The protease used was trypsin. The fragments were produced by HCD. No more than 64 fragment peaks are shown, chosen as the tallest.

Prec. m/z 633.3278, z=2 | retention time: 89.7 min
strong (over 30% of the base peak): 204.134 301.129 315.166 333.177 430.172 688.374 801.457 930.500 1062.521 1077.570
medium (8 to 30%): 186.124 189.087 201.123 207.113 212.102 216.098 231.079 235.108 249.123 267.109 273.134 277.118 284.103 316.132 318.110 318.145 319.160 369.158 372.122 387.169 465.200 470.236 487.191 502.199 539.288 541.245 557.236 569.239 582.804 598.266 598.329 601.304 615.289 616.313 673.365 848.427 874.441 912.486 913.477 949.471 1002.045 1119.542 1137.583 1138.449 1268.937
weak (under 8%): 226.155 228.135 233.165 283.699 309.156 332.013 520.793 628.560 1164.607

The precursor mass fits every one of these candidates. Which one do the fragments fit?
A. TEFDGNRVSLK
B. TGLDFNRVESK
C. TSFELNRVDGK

Candidate C, TSFELNRVDGK. Matched b and y ion counts: 3 for A, 3 for B and 14 for C.

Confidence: 99%
Labelled peaks: 801.457: y7; 930.500: y8; 204.134: y2; 1062.521: b9; 1077.570: y9; 688.374: y6; 539.288: y9++; 318.145: b3-H2O; 582.804: y10++; 319.160: y3; 189.087: b2; 912.486: y8-H2O; 848.427: b7; 913.477: y8-NH3; 186.124: y2-H2O; 1119.542: b10; 465.200: b4; 1164.607: y10